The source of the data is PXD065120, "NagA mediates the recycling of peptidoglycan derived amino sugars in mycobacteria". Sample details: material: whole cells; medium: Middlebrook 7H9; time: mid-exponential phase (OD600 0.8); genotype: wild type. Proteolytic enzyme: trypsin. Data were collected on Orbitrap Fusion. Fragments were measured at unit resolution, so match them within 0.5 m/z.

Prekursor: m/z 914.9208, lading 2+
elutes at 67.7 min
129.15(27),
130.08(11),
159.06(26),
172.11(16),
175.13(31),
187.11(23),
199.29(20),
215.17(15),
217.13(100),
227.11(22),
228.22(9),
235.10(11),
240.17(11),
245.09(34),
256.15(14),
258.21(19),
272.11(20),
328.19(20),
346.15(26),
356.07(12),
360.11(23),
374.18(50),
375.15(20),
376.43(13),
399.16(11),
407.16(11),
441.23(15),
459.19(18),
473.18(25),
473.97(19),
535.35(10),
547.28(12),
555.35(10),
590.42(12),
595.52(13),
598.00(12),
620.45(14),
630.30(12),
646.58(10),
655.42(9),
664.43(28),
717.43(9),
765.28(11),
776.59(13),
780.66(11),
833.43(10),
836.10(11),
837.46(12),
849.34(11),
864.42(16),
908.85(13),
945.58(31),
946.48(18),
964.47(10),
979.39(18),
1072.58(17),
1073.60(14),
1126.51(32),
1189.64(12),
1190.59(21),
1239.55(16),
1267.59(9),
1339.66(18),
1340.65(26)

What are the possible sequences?
MIDETLFDAEEKMEK
Confidence: near certain

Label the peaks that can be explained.
407.16 (y3+); 535.35 (y4+); 664.43 (y5+); 864.42 (y7+); 979.39 (y8+); 1126.51 (y9+); 1239.55 (y10+); 620.45 (y10++); 1340.65 (y11+); 245.09 (b2+); 360.11 (b3+); 129.15 (y1-H2O+); 227.11 (b2-H2O+); 217.13 (a2+)

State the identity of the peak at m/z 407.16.
mz=407.16; ion=y3+; description=the last 3 residues (MEK), charge 1+

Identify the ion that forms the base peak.
The ion a2+ gives the peak at m/z 217.13; it corresponds to the first 2 residues (MI), charge 1+, minus CO.

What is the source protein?
Ribosome-recycling factor (frr, A0QVE0), residues 1 to 15.